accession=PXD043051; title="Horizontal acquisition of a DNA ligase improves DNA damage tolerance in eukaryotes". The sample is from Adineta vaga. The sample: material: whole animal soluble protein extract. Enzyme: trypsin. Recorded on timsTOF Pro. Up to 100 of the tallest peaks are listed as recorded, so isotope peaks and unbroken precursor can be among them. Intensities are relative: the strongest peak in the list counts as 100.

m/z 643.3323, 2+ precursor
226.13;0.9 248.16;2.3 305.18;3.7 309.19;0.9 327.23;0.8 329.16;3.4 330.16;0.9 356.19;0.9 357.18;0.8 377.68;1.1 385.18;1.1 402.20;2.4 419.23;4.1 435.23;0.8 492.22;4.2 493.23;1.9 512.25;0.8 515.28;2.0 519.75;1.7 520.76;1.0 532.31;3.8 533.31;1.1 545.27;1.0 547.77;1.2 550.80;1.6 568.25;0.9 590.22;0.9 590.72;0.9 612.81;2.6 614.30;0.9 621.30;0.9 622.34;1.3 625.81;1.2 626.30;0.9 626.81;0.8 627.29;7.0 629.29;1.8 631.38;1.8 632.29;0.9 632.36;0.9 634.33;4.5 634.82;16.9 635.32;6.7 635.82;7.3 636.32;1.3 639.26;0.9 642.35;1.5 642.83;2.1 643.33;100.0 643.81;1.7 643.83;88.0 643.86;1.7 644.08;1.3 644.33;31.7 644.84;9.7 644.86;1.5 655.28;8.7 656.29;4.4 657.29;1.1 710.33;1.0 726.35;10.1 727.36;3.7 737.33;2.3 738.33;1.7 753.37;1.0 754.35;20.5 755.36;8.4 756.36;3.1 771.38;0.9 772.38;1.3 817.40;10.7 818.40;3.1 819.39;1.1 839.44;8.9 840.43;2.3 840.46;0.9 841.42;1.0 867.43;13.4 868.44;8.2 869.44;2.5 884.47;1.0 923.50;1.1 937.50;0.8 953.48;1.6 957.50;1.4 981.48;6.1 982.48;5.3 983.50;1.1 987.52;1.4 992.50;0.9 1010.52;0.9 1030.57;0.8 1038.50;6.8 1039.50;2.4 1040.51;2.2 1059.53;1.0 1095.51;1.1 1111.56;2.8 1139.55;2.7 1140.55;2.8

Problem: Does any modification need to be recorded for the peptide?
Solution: Modifications to report: none.

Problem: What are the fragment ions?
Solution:
248.16 y2
305.18 y3
329.16 b3
330.16 b3 isotope
377.68 b6++
402.20 y4-NH3
419.23 y4
492.22 b4
493.23 b4 isotope
515.28 y5-NH3
519.75 b9++
532.31 y5
533.31 y5 isotope
627.29 a5
631.38 y6
634.33 precursor-H2O++
634.82 precursor-NH3++
635.32 precursor-NH3++ isotope
635.82 precursor-NH3++ 2nd isotope
636.32 precursor-NH3++ 3rd isotope
643.33 precursor++
643.83 precursor++ isotope
644.33 precursor++ 2nd isotope
644.84 precursor++ 3rd isotope
655.28 b5
656.29 b5 isotope
657.29 b5 2nd isotope
726.35 a6
727.36 a6 isotope
737.33 b6-NH3
738.33 b6-NH3 isotope
754.35 b6
755.36 b6 isotope
756.36 b6 2nd isotope
839.44 a7
867.43 b7
868.44 b7 isotope
869.44 b7 2nd isotope
953.48 a8
957.50 y8
981.48 b8
982.48 b8 isotope
1038.50 b9
1039.50 b9 isotope
1040.51 b9 2nd isotope
1111.56 y10-H2O
1139.55 b10
1140.55 b10 isotope

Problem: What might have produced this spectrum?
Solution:
1) RGDYYVLNGTK (99%)

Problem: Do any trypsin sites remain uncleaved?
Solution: Missed after R1; count 1.

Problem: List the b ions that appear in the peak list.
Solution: b3, b4, b5, b6, b7, b8, b9 and b10.

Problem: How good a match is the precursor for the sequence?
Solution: Theoretical m/z 643.3304; mass error +3.0 ppm.